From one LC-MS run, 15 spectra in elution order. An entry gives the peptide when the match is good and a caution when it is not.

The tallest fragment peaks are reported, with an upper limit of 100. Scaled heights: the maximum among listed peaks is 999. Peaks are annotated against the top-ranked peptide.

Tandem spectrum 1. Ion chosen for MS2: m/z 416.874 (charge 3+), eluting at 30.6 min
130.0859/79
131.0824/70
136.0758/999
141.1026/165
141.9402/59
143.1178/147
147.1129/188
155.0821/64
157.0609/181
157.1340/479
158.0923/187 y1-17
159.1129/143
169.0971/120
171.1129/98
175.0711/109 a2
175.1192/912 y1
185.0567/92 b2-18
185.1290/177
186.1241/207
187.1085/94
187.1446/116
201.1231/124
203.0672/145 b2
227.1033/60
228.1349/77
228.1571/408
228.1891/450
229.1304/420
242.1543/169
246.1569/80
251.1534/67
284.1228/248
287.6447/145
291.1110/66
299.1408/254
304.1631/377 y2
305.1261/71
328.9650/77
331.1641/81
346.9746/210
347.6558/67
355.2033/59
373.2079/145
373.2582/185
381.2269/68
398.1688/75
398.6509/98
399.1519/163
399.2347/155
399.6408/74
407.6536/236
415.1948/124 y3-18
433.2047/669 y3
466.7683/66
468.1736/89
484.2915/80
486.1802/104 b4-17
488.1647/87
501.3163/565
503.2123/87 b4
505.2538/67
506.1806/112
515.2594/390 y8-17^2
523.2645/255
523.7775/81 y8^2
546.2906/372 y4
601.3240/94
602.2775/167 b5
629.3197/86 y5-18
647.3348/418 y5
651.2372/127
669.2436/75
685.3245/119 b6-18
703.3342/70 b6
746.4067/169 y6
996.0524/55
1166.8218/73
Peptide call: SDDK[Carbamidomethyl]VTLEER
Estimated confidence: favoured
Also possible: SDD[Carbamidomethyl]KVTLEER [outside chance]
The peaks do not settle the modification site.

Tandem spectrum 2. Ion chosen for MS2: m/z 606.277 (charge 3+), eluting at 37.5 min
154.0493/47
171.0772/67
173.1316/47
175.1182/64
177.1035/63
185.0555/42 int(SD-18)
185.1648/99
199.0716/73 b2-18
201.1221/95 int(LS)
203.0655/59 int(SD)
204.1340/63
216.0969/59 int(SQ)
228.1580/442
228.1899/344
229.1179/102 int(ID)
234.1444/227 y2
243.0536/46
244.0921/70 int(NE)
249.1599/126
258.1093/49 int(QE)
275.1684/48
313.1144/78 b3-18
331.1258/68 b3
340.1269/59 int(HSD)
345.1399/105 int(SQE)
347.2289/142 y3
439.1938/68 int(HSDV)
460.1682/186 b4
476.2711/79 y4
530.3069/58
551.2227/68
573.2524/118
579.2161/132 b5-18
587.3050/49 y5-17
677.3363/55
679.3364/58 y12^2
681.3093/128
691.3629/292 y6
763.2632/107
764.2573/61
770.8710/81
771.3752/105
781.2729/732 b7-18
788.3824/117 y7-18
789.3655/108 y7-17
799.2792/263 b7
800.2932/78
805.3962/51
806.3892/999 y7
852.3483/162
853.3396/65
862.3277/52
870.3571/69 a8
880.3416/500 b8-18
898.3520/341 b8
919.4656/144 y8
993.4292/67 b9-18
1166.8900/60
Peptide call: ESNEHSDVIDSQELSK
Estimated confidence: secure
Also possible: none

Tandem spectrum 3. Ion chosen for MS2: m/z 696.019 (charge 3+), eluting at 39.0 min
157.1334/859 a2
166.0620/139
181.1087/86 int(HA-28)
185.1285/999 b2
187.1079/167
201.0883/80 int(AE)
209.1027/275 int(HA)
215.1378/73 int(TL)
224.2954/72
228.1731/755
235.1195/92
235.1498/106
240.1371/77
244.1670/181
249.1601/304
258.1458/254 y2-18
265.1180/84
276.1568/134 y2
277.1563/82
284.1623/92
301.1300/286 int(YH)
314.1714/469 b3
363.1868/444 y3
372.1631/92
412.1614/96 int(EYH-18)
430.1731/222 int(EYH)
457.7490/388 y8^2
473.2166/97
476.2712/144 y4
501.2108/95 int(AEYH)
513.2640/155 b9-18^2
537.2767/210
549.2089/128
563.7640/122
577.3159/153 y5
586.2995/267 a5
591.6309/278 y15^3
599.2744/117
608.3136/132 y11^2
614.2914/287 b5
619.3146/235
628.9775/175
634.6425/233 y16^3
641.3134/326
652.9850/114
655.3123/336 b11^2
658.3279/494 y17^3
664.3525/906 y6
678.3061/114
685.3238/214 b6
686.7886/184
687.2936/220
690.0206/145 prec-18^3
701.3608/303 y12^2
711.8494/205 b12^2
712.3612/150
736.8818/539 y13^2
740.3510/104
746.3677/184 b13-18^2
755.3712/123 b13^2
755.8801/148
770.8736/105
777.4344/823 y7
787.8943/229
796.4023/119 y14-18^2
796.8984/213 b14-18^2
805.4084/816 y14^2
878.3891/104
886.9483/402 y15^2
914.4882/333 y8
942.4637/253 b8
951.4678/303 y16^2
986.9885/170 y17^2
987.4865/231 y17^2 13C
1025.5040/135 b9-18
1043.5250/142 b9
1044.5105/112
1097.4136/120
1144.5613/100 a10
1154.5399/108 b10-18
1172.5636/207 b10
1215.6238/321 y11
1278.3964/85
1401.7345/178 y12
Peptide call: LAEYHAK[Carboxymethyl]ATEHLSTLSEK
Estimated confidence: favoured
Also possible: none

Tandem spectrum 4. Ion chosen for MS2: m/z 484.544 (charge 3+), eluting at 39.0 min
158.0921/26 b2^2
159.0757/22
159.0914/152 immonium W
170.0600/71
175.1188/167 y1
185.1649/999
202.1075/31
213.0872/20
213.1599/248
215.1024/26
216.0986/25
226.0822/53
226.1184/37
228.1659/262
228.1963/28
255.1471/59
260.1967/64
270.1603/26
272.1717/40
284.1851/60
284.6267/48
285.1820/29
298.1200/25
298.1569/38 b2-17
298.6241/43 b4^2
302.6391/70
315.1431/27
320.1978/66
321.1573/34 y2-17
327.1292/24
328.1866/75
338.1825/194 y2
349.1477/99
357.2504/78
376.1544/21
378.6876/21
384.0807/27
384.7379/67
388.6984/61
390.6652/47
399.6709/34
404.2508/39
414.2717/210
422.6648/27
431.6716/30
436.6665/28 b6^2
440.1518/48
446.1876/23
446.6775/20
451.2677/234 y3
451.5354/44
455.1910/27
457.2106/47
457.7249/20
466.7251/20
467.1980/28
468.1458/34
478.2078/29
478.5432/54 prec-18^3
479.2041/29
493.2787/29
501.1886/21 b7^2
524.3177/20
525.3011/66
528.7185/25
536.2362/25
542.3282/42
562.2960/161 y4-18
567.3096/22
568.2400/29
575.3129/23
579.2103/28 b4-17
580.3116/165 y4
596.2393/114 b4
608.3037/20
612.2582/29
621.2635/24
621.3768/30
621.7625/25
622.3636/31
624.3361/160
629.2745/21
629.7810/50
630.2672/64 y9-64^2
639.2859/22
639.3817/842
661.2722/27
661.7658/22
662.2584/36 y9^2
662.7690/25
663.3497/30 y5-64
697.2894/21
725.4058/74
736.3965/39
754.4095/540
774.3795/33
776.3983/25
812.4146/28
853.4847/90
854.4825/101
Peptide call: KWQEEM[Oxidation]ELYR, carrying an aluminium ion in place of three protons (+23.958 Da) at an undetermined site
Estimated confidence: probable
Also possible: none

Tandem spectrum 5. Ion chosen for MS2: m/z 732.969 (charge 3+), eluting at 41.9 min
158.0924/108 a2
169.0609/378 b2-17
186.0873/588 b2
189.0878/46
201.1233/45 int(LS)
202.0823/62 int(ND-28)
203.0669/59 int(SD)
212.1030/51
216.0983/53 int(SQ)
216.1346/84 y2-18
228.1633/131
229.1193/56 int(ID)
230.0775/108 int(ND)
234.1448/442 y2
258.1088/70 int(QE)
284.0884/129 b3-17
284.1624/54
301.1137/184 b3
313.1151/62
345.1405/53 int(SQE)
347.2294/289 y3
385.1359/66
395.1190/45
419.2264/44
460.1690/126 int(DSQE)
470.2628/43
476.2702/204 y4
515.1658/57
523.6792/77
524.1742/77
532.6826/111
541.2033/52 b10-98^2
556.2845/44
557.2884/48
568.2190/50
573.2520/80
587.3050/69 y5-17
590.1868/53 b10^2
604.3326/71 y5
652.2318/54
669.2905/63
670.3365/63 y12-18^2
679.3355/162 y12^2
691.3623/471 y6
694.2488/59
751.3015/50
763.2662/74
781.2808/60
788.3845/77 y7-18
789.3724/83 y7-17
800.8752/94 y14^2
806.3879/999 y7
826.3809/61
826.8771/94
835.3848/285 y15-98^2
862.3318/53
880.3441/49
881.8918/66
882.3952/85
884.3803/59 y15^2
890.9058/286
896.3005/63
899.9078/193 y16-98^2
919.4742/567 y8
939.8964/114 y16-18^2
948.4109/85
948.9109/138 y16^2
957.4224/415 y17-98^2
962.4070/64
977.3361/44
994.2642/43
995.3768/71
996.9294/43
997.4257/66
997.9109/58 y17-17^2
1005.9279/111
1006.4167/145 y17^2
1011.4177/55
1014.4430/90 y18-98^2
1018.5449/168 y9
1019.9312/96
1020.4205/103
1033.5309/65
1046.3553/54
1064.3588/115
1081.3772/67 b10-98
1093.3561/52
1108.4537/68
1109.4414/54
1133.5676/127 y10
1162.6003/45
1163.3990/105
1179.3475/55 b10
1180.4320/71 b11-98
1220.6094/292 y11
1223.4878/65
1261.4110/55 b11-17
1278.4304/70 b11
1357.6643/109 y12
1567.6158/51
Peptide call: ANDES[Phospho]NEHSDVIDSQELSK
Estimated confidence: secure
Also possible: none

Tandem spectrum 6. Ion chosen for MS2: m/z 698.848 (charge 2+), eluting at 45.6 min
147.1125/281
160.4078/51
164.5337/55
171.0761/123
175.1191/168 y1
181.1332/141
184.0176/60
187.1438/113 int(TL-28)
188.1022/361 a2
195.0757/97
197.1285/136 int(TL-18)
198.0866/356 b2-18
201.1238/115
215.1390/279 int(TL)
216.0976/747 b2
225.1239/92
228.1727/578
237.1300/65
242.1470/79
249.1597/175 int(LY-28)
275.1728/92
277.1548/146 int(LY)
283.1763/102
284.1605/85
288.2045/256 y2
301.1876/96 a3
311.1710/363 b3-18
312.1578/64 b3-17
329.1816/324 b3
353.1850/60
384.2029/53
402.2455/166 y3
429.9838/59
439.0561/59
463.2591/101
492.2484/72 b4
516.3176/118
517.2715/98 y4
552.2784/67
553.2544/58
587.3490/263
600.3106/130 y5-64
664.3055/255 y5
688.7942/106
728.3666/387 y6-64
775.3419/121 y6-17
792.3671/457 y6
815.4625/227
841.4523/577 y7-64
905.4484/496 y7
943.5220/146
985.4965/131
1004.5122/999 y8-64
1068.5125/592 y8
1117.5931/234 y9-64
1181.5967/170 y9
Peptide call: NTLYLQM[Oxidation]N[Deamidated]NLR
Estimated confidence: probable
Also possible: NTLYLQM[Oxidation]NN[Deamidated]LR [outside chance]
The peaks do not settle the modification site.

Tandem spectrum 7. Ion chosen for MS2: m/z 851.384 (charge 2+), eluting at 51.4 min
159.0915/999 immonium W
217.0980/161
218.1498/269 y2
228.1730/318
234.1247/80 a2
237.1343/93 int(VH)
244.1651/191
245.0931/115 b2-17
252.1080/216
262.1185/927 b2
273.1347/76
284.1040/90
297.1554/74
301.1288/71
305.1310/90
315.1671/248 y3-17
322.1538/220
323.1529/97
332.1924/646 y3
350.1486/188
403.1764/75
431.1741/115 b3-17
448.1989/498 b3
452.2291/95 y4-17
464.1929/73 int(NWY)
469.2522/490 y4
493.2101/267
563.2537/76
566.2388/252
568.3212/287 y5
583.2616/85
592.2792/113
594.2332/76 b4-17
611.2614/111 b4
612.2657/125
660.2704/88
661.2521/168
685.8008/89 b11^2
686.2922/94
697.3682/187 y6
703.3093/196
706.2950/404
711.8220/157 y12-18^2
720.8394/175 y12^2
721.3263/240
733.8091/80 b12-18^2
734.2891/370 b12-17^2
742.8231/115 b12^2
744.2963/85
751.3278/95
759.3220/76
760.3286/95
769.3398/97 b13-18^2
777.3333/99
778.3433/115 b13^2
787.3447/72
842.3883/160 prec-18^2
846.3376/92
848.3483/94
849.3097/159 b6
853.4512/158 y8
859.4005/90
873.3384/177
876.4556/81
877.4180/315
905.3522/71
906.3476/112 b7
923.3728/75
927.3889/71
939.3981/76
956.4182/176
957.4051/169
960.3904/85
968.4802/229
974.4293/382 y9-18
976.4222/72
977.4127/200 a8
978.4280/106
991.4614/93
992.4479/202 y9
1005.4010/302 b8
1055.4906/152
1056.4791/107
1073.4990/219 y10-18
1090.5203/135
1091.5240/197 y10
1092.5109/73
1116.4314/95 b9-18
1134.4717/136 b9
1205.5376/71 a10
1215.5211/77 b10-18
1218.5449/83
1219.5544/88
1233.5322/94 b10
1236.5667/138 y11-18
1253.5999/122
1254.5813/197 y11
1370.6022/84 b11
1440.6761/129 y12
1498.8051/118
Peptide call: FNWYVDGVEVHNAK + an aluminium ion in place of three protons (+23.958 Da) (site open)
Estimated confidence: probable
Also possible: none

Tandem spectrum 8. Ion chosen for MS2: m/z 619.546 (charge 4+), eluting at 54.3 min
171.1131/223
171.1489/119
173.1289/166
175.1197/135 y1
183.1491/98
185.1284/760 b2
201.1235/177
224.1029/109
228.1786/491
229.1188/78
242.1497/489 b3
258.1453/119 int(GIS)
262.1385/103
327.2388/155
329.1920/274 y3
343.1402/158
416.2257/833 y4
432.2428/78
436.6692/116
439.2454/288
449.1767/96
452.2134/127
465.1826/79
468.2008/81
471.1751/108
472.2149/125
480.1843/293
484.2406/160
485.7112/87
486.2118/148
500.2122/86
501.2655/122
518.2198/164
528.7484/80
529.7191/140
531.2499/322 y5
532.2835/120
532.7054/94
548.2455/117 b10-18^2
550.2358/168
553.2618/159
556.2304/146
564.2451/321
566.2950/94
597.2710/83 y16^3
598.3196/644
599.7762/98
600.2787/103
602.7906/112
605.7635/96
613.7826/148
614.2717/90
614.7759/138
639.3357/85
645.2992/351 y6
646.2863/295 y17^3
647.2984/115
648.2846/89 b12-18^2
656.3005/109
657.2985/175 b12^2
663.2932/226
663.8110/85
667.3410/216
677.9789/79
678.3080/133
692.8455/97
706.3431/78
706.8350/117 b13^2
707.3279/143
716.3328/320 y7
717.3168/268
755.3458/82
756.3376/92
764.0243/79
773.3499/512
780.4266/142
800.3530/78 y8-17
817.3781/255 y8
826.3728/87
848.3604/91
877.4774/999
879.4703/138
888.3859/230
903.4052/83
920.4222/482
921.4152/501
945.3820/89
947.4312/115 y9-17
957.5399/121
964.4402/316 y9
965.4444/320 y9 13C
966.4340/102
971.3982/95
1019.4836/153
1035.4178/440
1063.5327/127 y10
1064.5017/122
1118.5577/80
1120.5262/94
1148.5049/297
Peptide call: ALGISPFHEHAEVVFTANDSGPR and an aluminium ion in place of three protons (+23.958 Da), position not fixed by the fragments
Estimated confidence: probable
Also possible: none

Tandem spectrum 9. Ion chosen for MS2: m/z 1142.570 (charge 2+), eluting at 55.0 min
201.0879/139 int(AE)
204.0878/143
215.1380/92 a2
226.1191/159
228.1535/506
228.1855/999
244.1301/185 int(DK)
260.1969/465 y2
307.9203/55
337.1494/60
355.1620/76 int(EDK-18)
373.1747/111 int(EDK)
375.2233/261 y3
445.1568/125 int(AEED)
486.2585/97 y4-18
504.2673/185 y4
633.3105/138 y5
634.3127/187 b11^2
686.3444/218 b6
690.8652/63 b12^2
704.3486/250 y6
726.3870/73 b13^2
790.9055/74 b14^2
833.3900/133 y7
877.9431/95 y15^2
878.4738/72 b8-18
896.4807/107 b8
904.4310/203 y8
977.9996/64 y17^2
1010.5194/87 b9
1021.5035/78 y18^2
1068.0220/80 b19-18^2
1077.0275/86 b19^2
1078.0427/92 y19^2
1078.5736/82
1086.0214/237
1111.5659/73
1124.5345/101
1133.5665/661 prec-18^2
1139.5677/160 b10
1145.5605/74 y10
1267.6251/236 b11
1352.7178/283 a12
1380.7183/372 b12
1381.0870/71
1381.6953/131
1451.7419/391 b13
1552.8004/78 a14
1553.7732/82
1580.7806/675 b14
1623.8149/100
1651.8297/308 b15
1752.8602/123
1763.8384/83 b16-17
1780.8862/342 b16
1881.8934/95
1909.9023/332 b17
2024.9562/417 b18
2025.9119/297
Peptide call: ELSAERPLNEQIAEAEEDKI
Estimated confidence: secure
Also possible: none

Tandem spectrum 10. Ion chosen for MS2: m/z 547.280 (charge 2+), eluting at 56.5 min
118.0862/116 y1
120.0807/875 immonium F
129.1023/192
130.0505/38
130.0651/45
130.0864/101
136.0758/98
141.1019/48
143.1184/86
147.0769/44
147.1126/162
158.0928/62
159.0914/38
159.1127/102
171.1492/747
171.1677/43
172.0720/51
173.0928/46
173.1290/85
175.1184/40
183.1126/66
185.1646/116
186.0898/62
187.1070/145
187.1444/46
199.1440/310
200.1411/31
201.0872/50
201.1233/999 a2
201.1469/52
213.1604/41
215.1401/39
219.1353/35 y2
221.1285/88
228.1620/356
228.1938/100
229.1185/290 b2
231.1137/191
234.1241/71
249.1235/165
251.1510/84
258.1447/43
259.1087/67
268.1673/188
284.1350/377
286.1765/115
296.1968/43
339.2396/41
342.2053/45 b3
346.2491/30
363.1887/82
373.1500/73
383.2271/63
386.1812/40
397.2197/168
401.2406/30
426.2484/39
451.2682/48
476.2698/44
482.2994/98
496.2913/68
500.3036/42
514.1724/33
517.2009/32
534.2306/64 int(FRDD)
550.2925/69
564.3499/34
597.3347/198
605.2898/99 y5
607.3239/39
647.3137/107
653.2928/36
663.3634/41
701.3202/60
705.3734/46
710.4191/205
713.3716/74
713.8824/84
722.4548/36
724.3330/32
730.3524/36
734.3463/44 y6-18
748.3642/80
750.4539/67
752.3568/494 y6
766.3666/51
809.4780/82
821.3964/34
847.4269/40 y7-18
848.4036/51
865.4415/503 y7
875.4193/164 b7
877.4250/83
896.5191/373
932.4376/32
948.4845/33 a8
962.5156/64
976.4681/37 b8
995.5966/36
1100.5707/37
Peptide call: DLLFRDDTV
Estimated confidence: probable
Also possible: none

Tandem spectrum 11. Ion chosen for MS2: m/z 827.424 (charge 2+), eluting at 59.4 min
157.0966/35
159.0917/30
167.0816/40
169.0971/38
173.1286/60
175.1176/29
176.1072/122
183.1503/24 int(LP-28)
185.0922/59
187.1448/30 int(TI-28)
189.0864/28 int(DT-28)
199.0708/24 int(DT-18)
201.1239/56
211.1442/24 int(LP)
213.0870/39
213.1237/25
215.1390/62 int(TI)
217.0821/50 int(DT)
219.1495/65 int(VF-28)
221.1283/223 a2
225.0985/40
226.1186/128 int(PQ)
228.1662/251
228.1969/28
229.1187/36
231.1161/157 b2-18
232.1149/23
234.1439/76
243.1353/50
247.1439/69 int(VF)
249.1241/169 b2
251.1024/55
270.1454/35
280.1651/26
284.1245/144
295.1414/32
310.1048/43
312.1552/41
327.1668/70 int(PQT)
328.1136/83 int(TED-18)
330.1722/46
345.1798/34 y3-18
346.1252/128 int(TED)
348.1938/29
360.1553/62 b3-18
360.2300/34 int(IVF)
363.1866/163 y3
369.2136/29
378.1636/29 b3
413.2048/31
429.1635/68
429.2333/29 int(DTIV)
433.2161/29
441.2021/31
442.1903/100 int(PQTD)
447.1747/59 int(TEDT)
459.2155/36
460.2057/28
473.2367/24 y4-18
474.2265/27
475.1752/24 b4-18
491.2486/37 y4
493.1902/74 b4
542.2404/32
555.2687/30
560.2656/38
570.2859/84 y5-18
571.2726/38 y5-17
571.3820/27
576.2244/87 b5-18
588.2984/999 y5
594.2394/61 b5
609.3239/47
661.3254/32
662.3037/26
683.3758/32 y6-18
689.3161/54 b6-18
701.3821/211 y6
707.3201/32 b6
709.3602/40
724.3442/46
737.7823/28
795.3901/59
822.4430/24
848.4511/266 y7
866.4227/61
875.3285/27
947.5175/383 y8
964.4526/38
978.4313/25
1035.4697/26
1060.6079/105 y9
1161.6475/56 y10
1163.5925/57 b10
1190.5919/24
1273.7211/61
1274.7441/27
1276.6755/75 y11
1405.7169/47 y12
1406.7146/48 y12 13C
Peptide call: FTEDTIVFLPQTDK
Estimated confidence: secure
Also possible: none

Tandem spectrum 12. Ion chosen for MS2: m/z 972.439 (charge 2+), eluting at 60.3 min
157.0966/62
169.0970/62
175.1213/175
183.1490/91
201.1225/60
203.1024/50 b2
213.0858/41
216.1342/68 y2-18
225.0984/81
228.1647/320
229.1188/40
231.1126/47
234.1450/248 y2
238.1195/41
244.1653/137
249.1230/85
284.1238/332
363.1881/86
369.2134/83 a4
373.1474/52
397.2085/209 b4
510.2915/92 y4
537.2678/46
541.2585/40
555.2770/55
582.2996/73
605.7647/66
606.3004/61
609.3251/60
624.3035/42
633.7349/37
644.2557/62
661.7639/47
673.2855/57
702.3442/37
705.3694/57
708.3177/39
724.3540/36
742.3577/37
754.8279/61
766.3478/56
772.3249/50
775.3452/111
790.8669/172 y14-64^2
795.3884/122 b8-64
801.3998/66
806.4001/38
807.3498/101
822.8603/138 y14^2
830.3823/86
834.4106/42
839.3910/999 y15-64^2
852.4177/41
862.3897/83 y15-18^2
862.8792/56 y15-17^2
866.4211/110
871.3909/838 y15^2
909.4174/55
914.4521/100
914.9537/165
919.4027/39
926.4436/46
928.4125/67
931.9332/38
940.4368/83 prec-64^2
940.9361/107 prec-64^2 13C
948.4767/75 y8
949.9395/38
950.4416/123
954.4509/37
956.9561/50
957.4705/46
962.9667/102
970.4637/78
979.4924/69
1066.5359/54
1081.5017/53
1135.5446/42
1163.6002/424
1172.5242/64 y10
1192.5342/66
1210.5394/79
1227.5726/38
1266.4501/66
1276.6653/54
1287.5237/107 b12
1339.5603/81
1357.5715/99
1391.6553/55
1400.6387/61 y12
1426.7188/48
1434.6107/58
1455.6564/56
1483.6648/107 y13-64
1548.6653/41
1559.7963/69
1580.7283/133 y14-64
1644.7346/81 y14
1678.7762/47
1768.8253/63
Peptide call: TTPPM[Oxidation]LDSDGSFFLYSK with a sodium ion in place of a proton (+21.982 Da); the site is not settled
Estimated confidence: favoured
Also possible: TTPP[Oxidation]MLDSDGSFFLYSK plus a sodium ion in place of a proton (+21.982 Da), site not determined [outside chance]
The peaks do not settle the modification site.

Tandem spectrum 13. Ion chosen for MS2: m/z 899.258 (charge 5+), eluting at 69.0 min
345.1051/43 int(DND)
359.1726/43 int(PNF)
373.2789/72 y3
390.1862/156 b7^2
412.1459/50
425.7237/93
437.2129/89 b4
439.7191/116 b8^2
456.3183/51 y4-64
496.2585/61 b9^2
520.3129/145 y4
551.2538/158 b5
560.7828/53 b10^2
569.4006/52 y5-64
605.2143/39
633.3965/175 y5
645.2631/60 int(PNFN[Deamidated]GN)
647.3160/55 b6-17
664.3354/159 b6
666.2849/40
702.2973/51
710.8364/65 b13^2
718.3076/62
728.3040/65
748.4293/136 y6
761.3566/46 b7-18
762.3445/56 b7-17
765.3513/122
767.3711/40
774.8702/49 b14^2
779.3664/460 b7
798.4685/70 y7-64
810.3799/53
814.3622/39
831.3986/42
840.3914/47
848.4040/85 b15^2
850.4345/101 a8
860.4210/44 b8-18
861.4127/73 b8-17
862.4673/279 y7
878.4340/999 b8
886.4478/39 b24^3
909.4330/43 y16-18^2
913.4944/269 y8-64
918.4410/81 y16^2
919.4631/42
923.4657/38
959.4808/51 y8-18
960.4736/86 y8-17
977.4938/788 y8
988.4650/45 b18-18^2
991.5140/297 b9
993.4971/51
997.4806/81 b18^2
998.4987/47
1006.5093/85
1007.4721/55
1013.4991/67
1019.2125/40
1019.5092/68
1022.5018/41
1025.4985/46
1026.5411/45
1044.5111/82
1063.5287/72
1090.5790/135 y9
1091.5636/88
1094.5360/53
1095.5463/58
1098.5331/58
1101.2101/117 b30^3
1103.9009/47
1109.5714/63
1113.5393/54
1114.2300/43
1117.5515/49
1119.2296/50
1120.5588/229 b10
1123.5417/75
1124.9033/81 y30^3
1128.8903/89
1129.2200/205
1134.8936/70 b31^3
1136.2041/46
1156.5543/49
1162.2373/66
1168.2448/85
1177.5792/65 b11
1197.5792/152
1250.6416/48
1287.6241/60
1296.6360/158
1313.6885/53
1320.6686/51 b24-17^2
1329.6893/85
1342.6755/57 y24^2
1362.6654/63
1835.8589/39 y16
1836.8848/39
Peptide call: LGEHNIDVLEGNEQFINAAKIITHPNFN[Deamidated]GNTLDNDIM[Oxidation]LIK
Estimated confidence: favoured
Also possible: LGEHNIDVLEGNEQFINAAKIITHPN[Deamidated]FNGNTLDNDIM[Oxidation]LIK [outside chance]
The peaks do not settle the modification site.

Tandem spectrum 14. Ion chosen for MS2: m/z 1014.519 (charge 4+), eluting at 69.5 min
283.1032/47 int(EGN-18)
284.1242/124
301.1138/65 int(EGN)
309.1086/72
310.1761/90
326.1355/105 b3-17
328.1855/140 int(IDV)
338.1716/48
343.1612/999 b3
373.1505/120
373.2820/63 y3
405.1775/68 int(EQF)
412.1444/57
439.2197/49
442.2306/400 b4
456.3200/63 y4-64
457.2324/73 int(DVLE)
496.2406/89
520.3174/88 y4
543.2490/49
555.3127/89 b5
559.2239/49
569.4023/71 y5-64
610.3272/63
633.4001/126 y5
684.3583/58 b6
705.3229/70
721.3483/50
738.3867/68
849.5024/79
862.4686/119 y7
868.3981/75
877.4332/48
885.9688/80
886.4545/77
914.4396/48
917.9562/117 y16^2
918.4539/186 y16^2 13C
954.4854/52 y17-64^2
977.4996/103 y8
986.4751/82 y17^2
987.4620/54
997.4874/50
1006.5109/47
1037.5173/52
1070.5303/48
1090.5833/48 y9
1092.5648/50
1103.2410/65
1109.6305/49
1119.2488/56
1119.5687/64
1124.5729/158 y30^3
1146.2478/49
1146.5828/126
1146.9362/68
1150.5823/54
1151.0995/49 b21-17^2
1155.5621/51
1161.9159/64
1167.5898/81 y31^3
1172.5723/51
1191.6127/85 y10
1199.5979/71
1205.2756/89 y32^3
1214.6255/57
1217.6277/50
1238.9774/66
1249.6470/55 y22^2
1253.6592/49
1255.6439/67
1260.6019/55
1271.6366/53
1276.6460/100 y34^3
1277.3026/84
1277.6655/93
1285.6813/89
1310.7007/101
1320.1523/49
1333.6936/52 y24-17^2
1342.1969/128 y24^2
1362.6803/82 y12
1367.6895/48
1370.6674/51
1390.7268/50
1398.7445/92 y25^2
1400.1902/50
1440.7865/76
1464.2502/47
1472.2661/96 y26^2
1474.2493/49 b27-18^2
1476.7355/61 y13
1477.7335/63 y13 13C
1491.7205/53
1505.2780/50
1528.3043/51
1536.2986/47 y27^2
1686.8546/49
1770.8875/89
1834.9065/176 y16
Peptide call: NIDVLEGNEQFINAAKIITHPNFNGNTLDNDIM[Oxidation]LIK
Estimated confidence: secure
Also possible: none

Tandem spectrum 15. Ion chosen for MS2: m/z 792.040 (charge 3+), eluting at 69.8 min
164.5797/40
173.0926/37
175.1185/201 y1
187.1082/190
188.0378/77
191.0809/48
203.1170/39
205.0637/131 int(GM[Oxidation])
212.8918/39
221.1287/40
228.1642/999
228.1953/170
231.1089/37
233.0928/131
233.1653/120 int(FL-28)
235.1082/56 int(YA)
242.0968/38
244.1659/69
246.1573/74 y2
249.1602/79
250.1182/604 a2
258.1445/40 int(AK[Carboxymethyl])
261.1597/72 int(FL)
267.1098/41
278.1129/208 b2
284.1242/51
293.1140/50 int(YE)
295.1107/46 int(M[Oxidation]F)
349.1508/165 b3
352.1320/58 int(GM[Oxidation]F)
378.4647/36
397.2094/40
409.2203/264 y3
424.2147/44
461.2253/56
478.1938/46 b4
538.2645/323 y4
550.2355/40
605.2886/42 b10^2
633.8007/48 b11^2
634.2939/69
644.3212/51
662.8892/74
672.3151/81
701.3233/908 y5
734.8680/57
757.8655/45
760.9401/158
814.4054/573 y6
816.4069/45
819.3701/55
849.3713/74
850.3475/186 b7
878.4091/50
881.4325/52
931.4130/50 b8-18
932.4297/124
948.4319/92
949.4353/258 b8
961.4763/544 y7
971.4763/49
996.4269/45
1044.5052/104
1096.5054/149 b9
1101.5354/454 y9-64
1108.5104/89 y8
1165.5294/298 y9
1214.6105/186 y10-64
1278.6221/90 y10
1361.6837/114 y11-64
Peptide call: NYAEAK[Carboxymethyl]DVFLGM[Oxidation]FLYEYAR
Estimated confidence: favoured
Also possible: none

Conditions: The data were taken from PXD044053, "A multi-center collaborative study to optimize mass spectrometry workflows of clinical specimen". Organism: Homo sapiens. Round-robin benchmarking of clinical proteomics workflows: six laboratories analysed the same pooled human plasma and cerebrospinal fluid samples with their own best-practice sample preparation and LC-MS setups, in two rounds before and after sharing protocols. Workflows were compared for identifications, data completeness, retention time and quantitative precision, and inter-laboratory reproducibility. The peptides come from proteins digested with trypsin. Fragmentation was done with HCD.